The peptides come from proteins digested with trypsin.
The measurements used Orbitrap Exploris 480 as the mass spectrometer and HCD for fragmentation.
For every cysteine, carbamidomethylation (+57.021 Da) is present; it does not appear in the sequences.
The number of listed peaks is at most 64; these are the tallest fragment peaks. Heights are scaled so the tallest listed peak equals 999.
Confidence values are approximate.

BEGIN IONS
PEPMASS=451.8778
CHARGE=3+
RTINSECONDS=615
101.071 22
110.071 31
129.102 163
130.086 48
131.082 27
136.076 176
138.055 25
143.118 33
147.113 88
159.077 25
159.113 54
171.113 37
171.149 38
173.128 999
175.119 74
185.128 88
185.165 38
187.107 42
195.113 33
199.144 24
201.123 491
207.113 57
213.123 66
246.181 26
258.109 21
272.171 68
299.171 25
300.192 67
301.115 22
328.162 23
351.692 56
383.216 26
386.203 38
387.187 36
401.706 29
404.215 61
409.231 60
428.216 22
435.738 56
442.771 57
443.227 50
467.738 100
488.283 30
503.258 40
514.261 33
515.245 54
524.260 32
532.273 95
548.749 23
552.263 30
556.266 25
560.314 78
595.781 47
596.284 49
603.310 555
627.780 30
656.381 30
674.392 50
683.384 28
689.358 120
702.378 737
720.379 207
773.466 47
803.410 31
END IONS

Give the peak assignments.
175.119 -> y1 +R; 272.171 -> y2 +P; 409.231 -> y3 +H; 524.260 -> y4 +D; 720.379 -> y6 +PV; 548.749 -> y9++ +DNM[Oxidation]; 627.780 -> y11++ +SA; 187.107 -> b2 +VS; 803.410 -> y7-CH4SO; 595.781 -> y11-CH4SO++; 159.113 -> a2; 301.115 -> internal ADN; 110.071 -> imm. H; 596.284 -> y11-CH4SO++ isotope

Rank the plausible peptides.
VSADNM[Oxidation]PVDHPR [0.99]

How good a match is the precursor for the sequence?
Referenced to the computed m/z of 451.8787, the error is -2.0 ppm.

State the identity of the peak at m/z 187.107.
It is b2 at m/z 187.107: the first 2 residues (VS), charge 1+.